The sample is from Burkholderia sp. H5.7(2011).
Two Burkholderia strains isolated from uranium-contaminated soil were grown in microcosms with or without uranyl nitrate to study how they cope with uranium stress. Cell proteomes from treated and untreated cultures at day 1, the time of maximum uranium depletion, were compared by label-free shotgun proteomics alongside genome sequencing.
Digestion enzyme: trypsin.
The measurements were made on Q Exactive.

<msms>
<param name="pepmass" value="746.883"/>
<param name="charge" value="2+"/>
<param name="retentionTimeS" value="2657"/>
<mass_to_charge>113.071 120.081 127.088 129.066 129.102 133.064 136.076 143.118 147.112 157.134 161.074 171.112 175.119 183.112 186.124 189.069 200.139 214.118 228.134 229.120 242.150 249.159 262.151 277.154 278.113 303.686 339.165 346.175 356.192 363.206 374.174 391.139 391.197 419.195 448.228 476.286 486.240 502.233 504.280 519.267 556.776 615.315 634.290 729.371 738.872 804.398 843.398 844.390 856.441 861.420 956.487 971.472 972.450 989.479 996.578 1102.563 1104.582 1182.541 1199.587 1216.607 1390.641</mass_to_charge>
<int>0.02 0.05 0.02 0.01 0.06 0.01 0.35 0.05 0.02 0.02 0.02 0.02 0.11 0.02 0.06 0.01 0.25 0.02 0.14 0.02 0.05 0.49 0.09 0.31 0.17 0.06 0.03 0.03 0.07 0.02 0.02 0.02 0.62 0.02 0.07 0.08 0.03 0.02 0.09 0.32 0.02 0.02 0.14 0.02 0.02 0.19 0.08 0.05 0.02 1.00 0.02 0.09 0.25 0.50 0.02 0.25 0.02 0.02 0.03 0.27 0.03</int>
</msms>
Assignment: LYNLQGGIDAWSR
Chance of being right: 0.99
Modifications: none
Elemental formula: C67H101N19O20
Monoisotopic mass: 1491.7470 Da
Matched intensity: 89%
Bond coverage: 10 of 12
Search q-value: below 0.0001
Peak labels: 136.08 imm(Y), 143.12 GI-CO internal, 171.11 GI internal, 175.12 y(1), 200.14 NL-CO internal, 228.13 NL internal, 229.12 ID internal, 242.15 LQ internal, 249.16 a(2), 262.15 y(2), 277.15 b(2), 278.11 YN internal, 356.19 NLQ internal, 363.21 a(3), 374.17 b(3)-NH3, 391.20 b(3), 448.23 y(3), 476.29 a(4), 486.24 y(9)-H2O++, 504.28 b(4), 519.27 y(4), 615.32 b(5)-NH3, 634.29 y(5), 804.40 y(7), 844.39 y(8)-NH3, 861.42 y(8), 956.49 b(9)-H2O, 971.47 y(9)-H2O, 972.45 y(9)-NH3, 989.48 y(9), 1102.56 y(10), 1199.59 y(11)-NH3, 1216.61 y(11)